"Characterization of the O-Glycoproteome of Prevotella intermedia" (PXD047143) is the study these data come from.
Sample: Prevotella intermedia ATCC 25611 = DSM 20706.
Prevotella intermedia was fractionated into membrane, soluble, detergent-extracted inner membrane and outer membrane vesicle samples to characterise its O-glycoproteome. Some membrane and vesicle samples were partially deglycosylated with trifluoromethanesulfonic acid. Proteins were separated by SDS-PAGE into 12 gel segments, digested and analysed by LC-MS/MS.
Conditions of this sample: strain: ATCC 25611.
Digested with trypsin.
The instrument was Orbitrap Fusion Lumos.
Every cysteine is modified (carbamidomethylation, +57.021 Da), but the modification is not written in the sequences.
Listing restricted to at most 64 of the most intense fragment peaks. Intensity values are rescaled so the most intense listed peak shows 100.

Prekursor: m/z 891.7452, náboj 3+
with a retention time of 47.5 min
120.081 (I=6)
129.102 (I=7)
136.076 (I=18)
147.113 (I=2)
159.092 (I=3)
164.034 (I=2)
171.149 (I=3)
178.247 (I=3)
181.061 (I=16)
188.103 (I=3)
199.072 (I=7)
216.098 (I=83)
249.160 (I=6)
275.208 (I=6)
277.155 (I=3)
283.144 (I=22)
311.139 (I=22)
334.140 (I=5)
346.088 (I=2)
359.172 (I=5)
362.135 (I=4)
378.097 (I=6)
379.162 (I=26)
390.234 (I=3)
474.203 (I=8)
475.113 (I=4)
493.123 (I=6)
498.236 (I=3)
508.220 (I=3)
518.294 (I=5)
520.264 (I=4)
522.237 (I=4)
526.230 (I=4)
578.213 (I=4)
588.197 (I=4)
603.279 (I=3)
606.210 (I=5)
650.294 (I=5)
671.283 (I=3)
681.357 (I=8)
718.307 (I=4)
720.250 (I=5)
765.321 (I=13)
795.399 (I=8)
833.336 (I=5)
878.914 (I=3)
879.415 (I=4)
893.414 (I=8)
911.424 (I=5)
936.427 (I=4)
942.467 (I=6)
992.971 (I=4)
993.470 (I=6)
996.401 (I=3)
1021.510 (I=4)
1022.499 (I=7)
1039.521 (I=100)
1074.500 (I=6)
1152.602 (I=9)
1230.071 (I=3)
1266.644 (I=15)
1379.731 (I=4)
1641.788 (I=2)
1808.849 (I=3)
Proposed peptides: {"SQYFYIDN[+0.9840]DM[+15.9949]INIPFNYQDKK": 0.98}
Mods: deamidation on N8 and oxidation on M10 | Formula: C122H173N27O39S | Intensity explained: 85% | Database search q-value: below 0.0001 | Measured neutral mass: 2672.214 Da | Order not shown by the fragments: S1-Q2, D9-M10
What each peak is:
ion	m/z
y1	147.11
y2	275.21
y3	390.23
y4	518.29
y5	681.36
y6	795.40
y7	942.47
y8	1039.52
y8 2+	520.26
y9	1152.60
y10	1266.64
y11	1379.73
y13	1641.79
y14 2+	878.91
y15 2+	936.43
y16 2+	992.97
y17 2+	1074.50
b2	216.10
b3	379.16
b4	526.23
y1-H2O	129.10
y8-H2O	1021.51
y8-NH3	1022.50
b2-NH3	199.07
b3-NH3	362.14
b4-H2O	508.22
b5-H2O	671.28
a2	188.10
a4	498.24
int. YI-CO	249.16
int. YI	277.16
int. YF-CO	283.14
int. YF	311.14
int. DN[+0.9840]D	346.09
int. PFN	359.17
int. N[+0.9840]DM[+15.9949]	378.10
int. YFY	474.20
int. DN[+0.9840]DM[+15.9949]	493.12
int. PFNY	522.24
int. PFNYQ	650.29
int. PFNYQD	765.32
immonium F	120.08
immonium Y	136.08
y14 2+ isotope	879.42
y16 2+ isotope	993.47